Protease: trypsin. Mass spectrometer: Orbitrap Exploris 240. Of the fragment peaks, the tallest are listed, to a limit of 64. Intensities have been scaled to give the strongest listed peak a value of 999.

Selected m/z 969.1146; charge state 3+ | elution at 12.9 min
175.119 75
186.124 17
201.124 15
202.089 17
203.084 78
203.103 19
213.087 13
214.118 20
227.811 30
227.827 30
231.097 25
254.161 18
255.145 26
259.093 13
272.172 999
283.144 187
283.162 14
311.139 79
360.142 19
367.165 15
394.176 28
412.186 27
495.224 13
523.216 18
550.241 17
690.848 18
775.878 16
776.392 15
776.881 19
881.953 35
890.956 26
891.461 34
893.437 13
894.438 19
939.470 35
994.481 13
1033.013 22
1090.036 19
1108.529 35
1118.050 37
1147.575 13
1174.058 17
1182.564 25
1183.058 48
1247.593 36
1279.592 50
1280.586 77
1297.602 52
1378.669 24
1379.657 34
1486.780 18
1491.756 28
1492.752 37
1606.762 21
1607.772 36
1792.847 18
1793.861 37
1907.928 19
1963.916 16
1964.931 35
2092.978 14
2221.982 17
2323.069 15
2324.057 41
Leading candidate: FYTEEGNWDLVGNNTPVFFMRDPR isolated at M+1 [65%]; else FYTEEGN[+0.9840]WDLVGNNTPVFFMRDPR [20%]
The 1 Da shift has two readings: isotope or deamidation.
Ion assignments under the best match: {"y1 +R": 175.119, "y2 +P": 272.172, "y13 2+": 775.878, "y15 2+ +LV": 881.953, "y16 2+ +D": 939.470, "y19 2+ +GNW": 1118.050, "y20 2+ +E": 1182.564, "y22 2+ +TE": 1297.602, "b2 +FY": 311.139, "b3 +T": 412.186, "y2-H2O": 254.161, "y2-NH3": 255.145, "y9-NH3": 1147.575, "y20-NH3 2+": 1174.058, "b3-H2O": 394.176, "b4-H2O": 523.216, "a2": 283.144, "int(TE-CO)": 203.103, "int(DP)": 213.087, "int(TE)": 231.097, "int(EE)": 259.093, "int(TEE)": 360.142, "int(FMRD)": 550.241, "y20 2+ iso1": 1183.058}